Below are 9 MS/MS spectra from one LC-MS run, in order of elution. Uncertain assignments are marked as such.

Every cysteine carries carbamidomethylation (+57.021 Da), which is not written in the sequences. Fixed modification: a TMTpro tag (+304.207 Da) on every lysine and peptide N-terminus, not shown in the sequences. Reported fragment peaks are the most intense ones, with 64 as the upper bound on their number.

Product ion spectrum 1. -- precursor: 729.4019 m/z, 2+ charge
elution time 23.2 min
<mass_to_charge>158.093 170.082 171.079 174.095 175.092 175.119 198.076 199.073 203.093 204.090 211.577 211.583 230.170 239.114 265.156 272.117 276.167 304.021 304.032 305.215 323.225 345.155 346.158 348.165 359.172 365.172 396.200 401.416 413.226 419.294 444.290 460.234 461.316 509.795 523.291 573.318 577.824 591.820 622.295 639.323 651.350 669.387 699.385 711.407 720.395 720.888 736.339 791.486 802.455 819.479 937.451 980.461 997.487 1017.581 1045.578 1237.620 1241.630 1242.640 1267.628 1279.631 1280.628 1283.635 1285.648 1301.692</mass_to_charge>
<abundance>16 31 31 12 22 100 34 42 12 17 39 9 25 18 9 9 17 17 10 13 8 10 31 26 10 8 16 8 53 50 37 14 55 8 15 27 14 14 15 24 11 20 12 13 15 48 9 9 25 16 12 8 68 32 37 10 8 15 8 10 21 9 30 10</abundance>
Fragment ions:
| m/z | ion |
|---|---|
| 175.119 | y(1) +R |
| 276.167 | y(2) +T |
| 413.226 | y(3) +H |
| 639.323 | y(5) +PE |
| 997.487 | y(8) +PFN |
| 461.316 | b(1) +R |
| 819.479 | b(4) +PFN |
| 1045.578 | b(6) +PE |
| 523.291 | b(6)^2 |
| 591.820 | b(7)^2 +H |
| 158.093 | y(1)-17 |
| 396.200 | y(3)-17 |
| 622.295 | y(5)-17 |
| 736.339 | y(6)-17 |
| 980.461 | y(8)-17 |
| 802.455 | b(4)-17 |
| 791.486 | a(4) |
| 1017.581 | a(6) |
| 720.395 | p-18^2 |
| 720.888 | p-17^2 |
| 359.172 | int(PFN) |
| 305.215 | tag ion |
Proposed peptide: RPFNPEHTR
Match probability: 0.99
Also possible: none found

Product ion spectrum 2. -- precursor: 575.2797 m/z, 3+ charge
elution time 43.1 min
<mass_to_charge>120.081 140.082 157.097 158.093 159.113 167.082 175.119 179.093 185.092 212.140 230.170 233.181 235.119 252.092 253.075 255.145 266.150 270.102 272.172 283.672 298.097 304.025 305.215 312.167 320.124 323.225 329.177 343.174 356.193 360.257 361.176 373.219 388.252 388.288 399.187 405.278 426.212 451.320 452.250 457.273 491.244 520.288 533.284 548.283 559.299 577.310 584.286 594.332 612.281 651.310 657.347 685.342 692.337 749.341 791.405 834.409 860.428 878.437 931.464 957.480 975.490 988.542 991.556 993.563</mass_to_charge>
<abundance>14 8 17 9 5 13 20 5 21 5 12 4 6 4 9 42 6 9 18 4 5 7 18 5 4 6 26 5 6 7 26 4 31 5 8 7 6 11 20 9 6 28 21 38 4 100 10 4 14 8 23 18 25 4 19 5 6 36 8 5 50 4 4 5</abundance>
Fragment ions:
| m/z | ion |
|---|---|
| 175.119 | y(1) +R |
| 272.172 | y(2) +P |
| 373.219 | y(3) +T |
| 520.288 | y(4) +F |
| 577.310 | y(5) +G |
| 692.337 | y(6) +D |
| 791.405 | y(7) +V |
| 878.437 | y(8) +S |
| 975.490 | y(9) +P |
| 452.250 | b(1) +M[Oxidation] |
| 612.281 | b(2) +C |
| 749.341 | b(3) +H |
| 158.093 | y(1)-17 |
| 255.145 | y(2)-17 |
| 356.193 | y(3)-17 |
| 559.299 | y(5)-18 |
| 860.428 | y(8)-18 |
| 957.480 | y(9)-18 |
| 548.283 | b(2)-64 |
| 685.342 | b(3)-64 |
| 584.286 | a(2) |
| 157.097 | int(PS-28) |
| 167.082 | int(PS-18) |
| 185.092 | int(PS) |
| 235.119 | int(HP) |
| 270.102 | int(CH-28) |
| 298.097 | int(CH) |
| 320.124 | int(DGF) |
| 399.187 | int(PSVD) |
| 120.081 | imm F |
| 305.215 | tag ion |
Proposed peptide: M[Oxidation]CHPSVDGFTPR
Match probability: 0.99
Also possible: none found

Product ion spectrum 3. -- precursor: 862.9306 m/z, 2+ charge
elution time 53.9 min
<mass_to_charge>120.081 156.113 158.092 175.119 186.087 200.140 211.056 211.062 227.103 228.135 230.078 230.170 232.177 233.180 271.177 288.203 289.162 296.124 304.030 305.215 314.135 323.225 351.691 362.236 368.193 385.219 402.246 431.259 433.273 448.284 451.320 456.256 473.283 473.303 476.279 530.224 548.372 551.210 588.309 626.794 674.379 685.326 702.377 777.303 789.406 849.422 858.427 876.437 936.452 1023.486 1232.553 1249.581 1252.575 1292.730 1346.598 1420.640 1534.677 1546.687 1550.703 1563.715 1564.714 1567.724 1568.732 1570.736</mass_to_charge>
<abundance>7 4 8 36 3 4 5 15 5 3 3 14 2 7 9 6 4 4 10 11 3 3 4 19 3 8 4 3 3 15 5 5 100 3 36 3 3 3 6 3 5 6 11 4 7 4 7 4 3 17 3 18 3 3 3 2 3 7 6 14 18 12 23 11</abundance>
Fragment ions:
| m/z | ion |
|---|---|
| 175.119 | y(1) +R |
| 288.203 | y(2) +L |
| 402.246 | y(3) +N |
| 473.283 | y(4) +A |
| 588.309 | y(5) +D |
| 849.422 | y(7) +FN |
| 936.452 | y(8) +S |
| 1023.486 | y(9) +S |
| 1249.581 | y(11) +PE |
| 362.236 | b(1) +G |
| 476.279 | b(2) +N |
| 702.377 | b(4) +PE |
| 789.406 | b(5) +S |
| 876.437 | b(6) +S |
| 1252.575 | b(9) +FND |
| 158.092 | y(1)-17 |
| 271.177 | y(2)-17 |
| 385.219 | y(3)-17 |
| 456.256 | y(4)-17 |
| 685.326 | y(6)-17 |
| 1232.553 | y(11)-17 |
| 1346.598 | y(12)-17 |
| 858.427 | b(6)-18 |
| 1420.640 | b(11)-17 |
| 448.284 | a(2) |
| 674.379 | a(4) |
| 186.087 | int(AN) |
| 200.140 | int(NL-28) |
| 227.103 | int(PE) |
| 228.135 | int(NL) |
| 230.078 | int(ND) |
| 296.124 | int(PES-18) |
| 314.135 | int(PES) |
| 120.081 | imm F |
| 305.215 | tag ion |
Proposed peptide: GNPESSFNDANLR
Match probability: 0.99
Also possible: none found

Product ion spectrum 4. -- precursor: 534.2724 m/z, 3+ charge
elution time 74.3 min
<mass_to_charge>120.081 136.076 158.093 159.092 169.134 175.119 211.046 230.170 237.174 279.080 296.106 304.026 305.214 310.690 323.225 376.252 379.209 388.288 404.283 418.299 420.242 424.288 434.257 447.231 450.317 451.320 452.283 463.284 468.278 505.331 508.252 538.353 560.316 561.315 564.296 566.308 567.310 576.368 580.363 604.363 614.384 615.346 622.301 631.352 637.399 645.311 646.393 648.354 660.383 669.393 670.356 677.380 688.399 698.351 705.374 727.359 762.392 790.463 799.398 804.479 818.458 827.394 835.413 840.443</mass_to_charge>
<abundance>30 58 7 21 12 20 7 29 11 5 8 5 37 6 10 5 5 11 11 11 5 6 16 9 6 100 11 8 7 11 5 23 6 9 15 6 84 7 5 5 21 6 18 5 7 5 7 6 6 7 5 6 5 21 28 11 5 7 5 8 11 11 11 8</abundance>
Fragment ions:
| m/z | ion |
|---|---|
| 451.320 | y(1) +K |
| 614.384 | y(2) +Y |
| 452.283 | b(1) +F |
| 567.310 | b(2) +D |
| 698.351 | b(3) +M |
| 827.394 | b(4) +E |
| 424.288 | a(1) |
| 670.356 | a(3) |
| 799.398 | a(4) |
| 120.081 | imm F |
| 136.076 | imm Y |
| 305.214 | tag ion |
Proposed peptide: FDMECYK
Match probability: 0.98
Also possible: none found

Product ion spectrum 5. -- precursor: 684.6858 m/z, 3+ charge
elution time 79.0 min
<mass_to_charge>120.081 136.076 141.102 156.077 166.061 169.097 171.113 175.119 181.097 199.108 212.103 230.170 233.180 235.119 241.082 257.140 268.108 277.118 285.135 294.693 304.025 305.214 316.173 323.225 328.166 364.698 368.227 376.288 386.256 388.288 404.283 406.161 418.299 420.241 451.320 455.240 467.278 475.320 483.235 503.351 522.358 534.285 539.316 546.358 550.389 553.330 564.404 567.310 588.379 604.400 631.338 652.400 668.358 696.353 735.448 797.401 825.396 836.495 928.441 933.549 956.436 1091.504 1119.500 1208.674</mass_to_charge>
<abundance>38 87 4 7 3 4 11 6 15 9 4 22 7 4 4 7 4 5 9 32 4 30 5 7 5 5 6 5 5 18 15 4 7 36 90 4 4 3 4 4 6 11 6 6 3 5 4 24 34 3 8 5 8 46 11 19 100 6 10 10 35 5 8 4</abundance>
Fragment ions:
| m/z | ion |
|---|---|
| 451.320 | y(1) +K |
| 588.379 | y(2) +H |
| 294.693 | y(2)^2 |
| 735.448 | y(3) +F |
| 368.227 | y(3)^2 |
| 836.495 | y(4) +T |
| 933.549 | y(5) +P |
| 467.278 | y(5)^2 |
| 420.241 | b(1) +D |
| 567.310 | b(2) +F |
| 696.353 | b(3) +E |
| 825.396 | b(4) +E |
| 956.436 | b(5) +M |
| 1119.500 | b(6) +Y |
| 539.316 | a(2) |
| 668.358 | a(3) |
| 797.401 | a(4) |
| 928.441 | a(5) |
| 1091.504 | a(6) |
| 171.113 | int(PT-28) |
| 181.097 | int(PT-18) |
| 199.108 | int(PT) |
| 257.140 | int(FH-28) |
| 277.118 | int(FE) |
| 285.135 | int(FH) |
| 406.161 | int(FEE) |
| 483.235 | int(PTFH) |
| 120.081 | imm F |
| 136.076 | imm Y |
| 305.214 | tag ion |
Proposed peptide: DFEEMYPTFHK
Match probability: 0.99
Also possible: none found

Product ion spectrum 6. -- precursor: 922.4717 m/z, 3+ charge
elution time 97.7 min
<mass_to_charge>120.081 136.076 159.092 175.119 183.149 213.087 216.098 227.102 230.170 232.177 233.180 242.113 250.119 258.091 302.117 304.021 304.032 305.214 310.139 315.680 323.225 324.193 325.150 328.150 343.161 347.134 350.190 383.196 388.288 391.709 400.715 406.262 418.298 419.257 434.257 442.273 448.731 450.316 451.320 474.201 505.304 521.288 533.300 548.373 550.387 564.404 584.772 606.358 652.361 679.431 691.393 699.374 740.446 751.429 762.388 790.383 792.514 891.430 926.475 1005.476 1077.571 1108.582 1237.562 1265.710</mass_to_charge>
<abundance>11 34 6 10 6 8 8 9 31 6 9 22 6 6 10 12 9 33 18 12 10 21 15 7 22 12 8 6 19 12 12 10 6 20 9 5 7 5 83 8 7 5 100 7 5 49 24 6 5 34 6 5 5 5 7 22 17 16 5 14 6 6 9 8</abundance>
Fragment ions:
| m/z | ion |
|---|---|
| 451.320 | y(1) +K |
| 564.404 | y(2) +L |
| 679.431 | y(3) +D |
| 792.514 | y(4) +I |
| 419.257 | b(1) +N |
| 533.300 | b(2) +N |
| 790.383 | b(4) +PC |
| 891.430 | b(5) +T |
| 1005.476 | b(6) +N |
| 1237.562 | b(8)-18 |
| 505.304 | a(2) |
| 762.388 | a(4) |
| 216.098 | int(TN) |
| 227.102 | int(PE) |
| 258.091 | int(PC) |
| 310.139 | int(PET-18) |
| 328.150 | int(PET) |
| 136.076 | imm Y |
| 305.214 | tag ion |
Proposed peptide: NNPCTNYSMLPETM[Oxidation]IDLK
Match probability: 0.50
Also possible: NNPCTNYSM[Oxidation]LPETMIDLK - 0.40
Too few site-determining ions to place the modification firmly.

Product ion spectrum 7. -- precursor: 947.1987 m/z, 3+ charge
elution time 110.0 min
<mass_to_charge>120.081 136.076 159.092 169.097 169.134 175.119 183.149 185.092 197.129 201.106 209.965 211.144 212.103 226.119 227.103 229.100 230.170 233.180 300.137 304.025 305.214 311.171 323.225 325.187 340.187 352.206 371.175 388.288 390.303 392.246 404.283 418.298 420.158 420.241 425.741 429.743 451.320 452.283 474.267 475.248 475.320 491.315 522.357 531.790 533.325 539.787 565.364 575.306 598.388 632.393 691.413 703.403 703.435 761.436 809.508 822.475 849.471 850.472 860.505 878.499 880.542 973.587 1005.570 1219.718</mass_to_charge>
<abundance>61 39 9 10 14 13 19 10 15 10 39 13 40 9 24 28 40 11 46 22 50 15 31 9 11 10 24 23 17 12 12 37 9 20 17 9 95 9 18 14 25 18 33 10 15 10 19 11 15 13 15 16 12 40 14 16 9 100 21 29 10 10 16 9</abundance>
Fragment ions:
| m/z | ion |
|---|---|
| 451.320 | y(1) +K |
| 522.357 | y(2) +A |
| 809.508 | y(5) +SSL |
| 880.542 | y(6) +A |
| 1219.718 | y(9) +PEI |
| 475.320 | b(2) +GI |
| 703.403 | b(5) +GNG |
| 850.472 | b(6) +F |
| 822.475 | a(6) |
| 300.137 | int(PMA) |
| 340.187 | int(PEI) |
| 371.175 | int(PMAA) |
| 120.081 | imm F |
| 305.214 | tag ion |
Proposed peptide: GIGNGFPMAAVVTTPEIASSLAK
Match probability: 0.90
Also possible: none found

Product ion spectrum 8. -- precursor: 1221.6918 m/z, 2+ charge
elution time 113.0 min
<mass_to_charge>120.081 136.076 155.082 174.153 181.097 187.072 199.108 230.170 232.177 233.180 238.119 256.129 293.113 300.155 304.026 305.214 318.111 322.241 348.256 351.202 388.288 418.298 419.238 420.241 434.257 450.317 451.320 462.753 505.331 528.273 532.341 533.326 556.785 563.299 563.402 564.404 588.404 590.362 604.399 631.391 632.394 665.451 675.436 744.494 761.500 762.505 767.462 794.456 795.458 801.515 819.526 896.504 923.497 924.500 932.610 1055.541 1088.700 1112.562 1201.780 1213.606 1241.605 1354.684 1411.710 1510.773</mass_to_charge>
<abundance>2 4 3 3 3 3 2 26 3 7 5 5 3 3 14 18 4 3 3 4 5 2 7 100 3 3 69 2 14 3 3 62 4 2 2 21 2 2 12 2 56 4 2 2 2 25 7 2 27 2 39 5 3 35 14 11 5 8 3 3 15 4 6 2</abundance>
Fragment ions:
| m/z | ion |
|---|---|
| 451.320 | y(1) +K |
| 564.404 | y(2) +I |
| 665.451 | y(3) +T |
| 762.505 | y(4) +P |
| 819.526 | y(5) +G |
| 932.610 | y(6) +L |
| 1088.700 | y(8) +GV |
| 1201.780 | y(9) +L |
| 420.241 | b(1) +D |
| 533.326 | b(2) +I |
| 632.394 | b(3) +V |
| 795.458 | b(4) +Y |
| 924.500 | b(5) +E |
| 1055.541 | b(6) +M |
| 1112.562 | b(7) +G |
| 1241.605 | b(8) +E |
| 1354.684 | b(9) +L |
| 1411.710 | b(10) +G |
| 1510.773 | b(11) +V |
| 744.494 | y(4)-18 |
| 801.515 | y(5)-18 |
| 505.331 | a(2) |
| 604.399 | a(3) |
| 767.462 | a(4) |
| 896.504 | a(5) |
| 1213.606 | a(8) |
| 155.082 | int(GP) |
| 181.097 | int(PT-18) |
| 187.072 | int(GE) |
| 199.108 | int(PT) |
| 238.119 | int(GPT-18) |
| 256.129 | int(GPT) |
| 293.113 | int(YE) |
| 300.155 | int(GEL) |
| 318.111 | int(EMG) |
| 136.076 | imm Y |
| 305.214 | tag ion |
Proposed peptide: DIVYEMGELGVLGPTIK
Match probability: 0.99
Also possible: none found

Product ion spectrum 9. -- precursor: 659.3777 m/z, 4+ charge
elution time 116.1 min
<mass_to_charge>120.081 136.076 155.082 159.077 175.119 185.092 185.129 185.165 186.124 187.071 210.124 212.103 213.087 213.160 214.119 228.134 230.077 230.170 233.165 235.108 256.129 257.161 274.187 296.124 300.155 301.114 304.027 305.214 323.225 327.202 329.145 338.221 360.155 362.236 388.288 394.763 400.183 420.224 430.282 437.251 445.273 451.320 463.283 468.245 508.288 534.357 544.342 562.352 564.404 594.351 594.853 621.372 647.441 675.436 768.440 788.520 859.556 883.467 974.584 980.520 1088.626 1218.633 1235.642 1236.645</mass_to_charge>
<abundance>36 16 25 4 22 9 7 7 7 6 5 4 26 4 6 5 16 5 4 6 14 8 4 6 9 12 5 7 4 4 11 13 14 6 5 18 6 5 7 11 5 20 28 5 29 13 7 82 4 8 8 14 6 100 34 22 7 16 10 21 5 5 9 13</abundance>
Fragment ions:
| m/z | ion |
|---|---|
| 175.119 | y(1) +R |
| 274.187 | y(2) +V |
| 437.251 | y(3) +Y |
| 508.288 | y(4) +A |
| 621.372 | y(5) +L |
| 768.440 | y(6) +F |
| 883.467 | y(7) +D |
| 980.520 | y(8) +P |
| 1235.642 | y(11) +PGT |
| 362.236 | b(1) +G |
| 463.283 | b(2) +T |
| 562.352 | b(3) +V |
| 675.436 | b(4) +L |
| 788.520 | b(5) +L |
| 859.556 | b(6) +A |
| 974.584 | b(7) +D |
| 1088.626 | b(8) +N |
| 257.161 | y(2)-17 |
| 420.224 | y(3)-17 |
| 445.273 | b(2)-18 |
| 544.342 | b(3)-18 |
| 534.357 | a(3) |
| 647.441 | a(4) |
| 155.082 | int(PG) |
| 159.077 | int(GT) |
| 185.092 | int(PD-28) |
| 185.129 | int(LA) |
| 185.165 | int(VL-28) |
| 186.124 | int(NV-28) |
| 187.071 | int(AD) |
| 213.087 | int(PD) |
| 213.160 | int(VL) |
| 214.119 | int(NV) |
| 230.077 | int(DN) |
| 235.108 | int(AY) |
| 256.129 | int(PGT) |
| 300.155 | int(LAD) |
| 301.114 | int(ADN) |
| 327.202 | int(NVI) |
| 329.145 | int(DNV) |
| 360.155 | int(PDF) |
| 400.183 | int(ADNV) |
| 120.081 | imm F |
| 136.076 | imm Y |
| 305.214 | tag ion |
| 1236.645 | y(11)+i |
Proposed peptide: GTVLLADNVIVPGTPDFLAYVR
Match probability: 0.99
Also possible: none found

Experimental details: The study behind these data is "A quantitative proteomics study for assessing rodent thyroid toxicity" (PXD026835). This sample is of Rattus norvegicus origin. Tissue lysed in RIPA buffer with inhibitors; SP3 digestion with trypsin; TMTpro 16-plex labelling; two fractions; nano-LC (UltiMate 3000, NanoMate ESI) on Q Exactive HF, top-15 data-dependent acquisition. Experimental condition: strain: Wistar (RjHan:WI), male; material: liver; fraction: 1. Protease for the digest: trypsin. MS/MS on Q Exactive HF, fragmentation by HCD.